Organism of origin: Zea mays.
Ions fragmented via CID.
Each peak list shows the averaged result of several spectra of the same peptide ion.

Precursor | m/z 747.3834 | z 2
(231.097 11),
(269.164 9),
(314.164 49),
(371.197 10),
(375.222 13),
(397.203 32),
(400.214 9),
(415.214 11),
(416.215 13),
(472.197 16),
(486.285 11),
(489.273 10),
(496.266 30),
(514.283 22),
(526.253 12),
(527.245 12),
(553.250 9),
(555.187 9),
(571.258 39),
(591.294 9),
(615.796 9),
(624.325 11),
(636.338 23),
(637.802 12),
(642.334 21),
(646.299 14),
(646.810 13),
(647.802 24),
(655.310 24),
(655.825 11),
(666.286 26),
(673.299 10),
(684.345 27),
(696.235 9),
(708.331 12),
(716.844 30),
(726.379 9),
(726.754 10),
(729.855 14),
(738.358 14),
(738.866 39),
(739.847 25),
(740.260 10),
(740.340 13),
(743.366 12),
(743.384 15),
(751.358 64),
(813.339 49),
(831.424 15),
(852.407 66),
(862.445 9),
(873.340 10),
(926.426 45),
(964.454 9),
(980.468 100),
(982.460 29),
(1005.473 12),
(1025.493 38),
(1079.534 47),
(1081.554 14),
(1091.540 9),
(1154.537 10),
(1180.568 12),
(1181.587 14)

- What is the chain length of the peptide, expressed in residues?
  A total of 13 residues.

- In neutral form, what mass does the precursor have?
  1492.752 Da, i.e. (m/z − 1.00728) × 2.

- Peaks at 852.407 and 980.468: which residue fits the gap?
  Gap 128.061: glutamine (Q), residue mass 128.059.

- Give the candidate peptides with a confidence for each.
  AIETVQTN[+0.9840]FNTVR (firm)

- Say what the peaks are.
  231.097 → internal ET
314.164 → b3
375.222 → y3
397.203 → b4-H2O
415.214 → b4
486.285 → a5
489.273 → y4
496.266 → b5-H2O
514.283 → b5
624.325 → b6-H2O
636.338 → y5
642.334 → b6
646.299 → y11-H2O(2+)
646.810 → y11-NH3(2+)
655.310 → y11(2+)
738.358 → precursor-H2O(2+)
738.866 → precursor-NH3(2+)
743.384 → b7
751.358 → y6
852.407 → y7
980.468 → y8
1005.473 → b9
1079.534 → y9
1180.568 → y10
1181.587 → y10 isotope

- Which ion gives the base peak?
  The peak at m/z 980.468 is the ion y8, which here means the last 8 residues (QTNFNTVR), charge 1+.

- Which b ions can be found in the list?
  b3, b4, b5, b6, b7 and b9.

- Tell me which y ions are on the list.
  y3, y4, y5, y6, y7, y8, y9, y10 and y11.